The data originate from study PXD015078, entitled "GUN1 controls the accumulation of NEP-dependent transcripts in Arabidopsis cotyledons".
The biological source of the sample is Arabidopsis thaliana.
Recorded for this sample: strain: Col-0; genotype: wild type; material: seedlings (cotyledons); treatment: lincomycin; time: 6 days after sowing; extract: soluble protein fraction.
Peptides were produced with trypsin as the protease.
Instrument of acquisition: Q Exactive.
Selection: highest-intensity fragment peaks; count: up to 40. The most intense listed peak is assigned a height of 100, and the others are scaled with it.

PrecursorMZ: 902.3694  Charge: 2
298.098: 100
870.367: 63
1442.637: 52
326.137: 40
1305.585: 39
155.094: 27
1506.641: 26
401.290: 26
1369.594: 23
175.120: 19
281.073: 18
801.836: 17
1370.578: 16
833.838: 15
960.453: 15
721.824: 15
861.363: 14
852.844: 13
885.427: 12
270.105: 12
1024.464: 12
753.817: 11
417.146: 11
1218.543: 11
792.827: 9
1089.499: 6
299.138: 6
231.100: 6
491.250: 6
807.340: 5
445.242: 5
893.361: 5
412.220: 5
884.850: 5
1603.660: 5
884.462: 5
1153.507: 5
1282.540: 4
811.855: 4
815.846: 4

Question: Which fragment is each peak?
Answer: 175.120: y1, 270.105: a2, 298.098: b2, 401.290: y3, 417.146: b3-H2O, 721.824: y12-CH4SO++, 753.817: y12++, 801.836: y13-CH4SO++, 833.838: y13++, 870.367: prec-CH4SO++, 893.361: prec-H2O++, 1024.464: y8, 1089.499: y9-CH4SO, 1153.507: y9, 1218.543: y10-CH4SO, 1282.540: y10, 1305.585: y11-CH4SO, 1369.594: y11, 1442.637: y12-CH4SO, 1506.641: y12

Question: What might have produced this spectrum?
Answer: HC(cam)HSEESNM(ox)C(cam)DLLR, 99%

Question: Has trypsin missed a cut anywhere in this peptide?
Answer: No missed sites.